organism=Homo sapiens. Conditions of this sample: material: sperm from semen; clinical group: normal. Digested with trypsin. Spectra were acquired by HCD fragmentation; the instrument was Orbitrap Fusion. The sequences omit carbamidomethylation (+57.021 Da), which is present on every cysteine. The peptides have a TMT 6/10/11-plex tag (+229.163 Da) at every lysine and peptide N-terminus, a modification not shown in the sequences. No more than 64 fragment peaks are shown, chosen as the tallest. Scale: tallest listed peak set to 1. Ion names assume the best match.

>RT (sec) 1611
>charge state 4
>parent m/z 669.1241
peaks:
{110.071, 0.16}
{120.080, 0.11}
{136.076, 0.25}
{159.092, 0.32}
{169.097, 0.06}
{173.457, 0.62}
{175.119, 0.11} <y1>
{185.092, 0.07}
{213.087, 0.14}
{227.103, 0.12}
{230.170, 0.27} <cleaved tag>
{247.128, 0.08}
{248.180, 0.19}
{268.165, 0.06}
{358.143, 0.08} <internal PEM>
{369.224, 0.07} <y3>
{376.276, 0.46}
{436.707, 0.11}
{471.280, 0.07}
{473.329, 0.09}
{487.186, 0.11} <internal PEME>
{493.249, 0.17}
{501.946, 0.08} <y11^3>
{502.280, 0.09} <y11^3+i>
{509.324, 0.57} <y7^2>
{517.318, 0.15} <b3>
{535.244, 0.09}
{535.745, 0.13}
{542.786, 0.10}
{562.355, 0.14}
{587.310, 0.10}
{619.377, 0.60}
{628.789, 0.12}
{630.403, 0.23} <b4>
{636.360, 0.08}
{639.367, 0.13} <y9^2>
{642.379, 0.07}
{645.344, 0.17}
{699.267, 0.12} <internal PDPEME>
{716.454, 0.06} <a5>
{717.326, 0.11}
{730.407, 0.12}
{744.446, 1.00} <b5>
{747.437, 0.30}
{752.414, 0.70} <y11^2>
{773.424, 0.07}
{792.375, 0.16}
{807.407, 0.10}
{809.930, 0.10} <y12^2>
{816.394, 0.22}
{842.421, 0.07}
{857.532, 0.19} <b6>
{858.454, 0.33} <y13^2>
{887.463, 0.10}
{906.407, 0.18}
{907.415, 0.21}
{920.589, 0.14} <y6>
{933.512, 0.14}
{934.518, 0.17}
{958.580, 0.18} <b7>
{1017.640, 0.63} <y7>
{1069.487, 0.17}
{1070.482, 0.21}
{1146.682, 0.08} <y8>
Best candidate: LSSLNLTPDPEMEPPPKPPR [secure]
PTMs: only the fixed ones; Molecular formula: C114[13C]8H199N27[15N]2O35S; Calculated mass: 2672.4613 Da; Error: +2.2 ppm; Bond coverage: 13 of 19; Source protein: [F-actin]-monooxygenase MICAL1 (MICAL1, Q8TDZ2); Location: 816-835; Measured neutral mass: 2672.467 Da; Residues the ladder does not order: L1-S3, P10-E11, P15-K17
Apparently also in the isolation window: ETQGM[+15.9949]NYWQGWK (3+, m/z 668.00): y1 376.28, y2 562.36, y3 619.38, b4 645.34, y4 747.44, b5 792.38, y5 933.51, b7 1069.49